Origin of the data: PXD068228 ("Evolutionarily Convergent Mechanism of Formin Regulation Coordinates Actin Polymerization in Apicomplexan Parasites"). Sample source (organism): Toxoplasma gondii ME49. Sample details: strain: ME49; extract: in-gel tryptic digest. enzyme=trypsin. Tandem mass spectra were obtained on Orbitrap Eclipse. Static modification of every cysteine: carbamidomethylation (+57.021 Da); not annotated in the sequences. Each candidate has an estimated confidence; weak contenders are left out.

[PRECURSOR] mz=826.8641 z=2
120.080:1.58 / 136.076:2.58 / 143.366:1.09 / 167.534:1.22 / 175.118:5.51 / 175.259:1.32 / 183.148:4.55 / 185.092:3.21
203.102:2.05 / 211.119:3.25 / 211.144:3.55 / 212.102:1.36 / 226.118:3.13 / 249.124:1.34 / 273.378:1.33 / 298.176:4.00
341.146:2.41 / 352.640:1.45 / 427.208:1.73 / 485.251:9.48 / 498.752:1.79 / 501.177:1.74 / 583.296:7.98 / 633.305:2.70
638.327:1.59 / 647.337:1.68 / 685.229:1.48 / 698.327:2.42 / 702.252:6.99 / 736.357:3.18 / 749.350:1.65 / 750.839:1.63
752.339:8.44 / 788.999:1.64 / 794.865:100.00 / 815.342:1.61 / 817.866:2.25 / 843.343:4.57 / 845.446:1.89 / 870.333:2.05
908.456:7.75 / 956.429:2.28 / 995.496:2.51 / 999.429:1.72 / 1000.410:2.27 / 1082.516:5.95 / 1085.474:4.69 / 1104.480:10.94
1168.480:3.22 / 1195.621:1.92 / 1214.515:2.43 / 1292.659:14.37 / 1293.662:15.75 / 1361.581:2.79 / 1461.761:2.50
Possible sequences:
* ARFEELCM(+15.99)DYFR, probability 0.90
Formula: C72H105N19O22S2; Precursor error: +0.8 ppm; Bonds covered: 3 of 11; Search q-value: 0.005; Protein: Heat shock protein HSP70 (HSP70, A0A125YXI9)
Labelled peaks: immonium F 120.080, immonium Y 136.076, y1 175.118, b2-NH3 211.119, y3 485.251, b5 633.305, parent-CH4SO++ 794.865, parent-H2O++ 817.866, y6-CH4SO 843.343, y7-CH4SO 956.429, y8-CH4SO 1085.474, b9-CH4SO 1104.480, b9 1168.480, y9-CH4SO 1214.515, y10-CH4SO 1361.581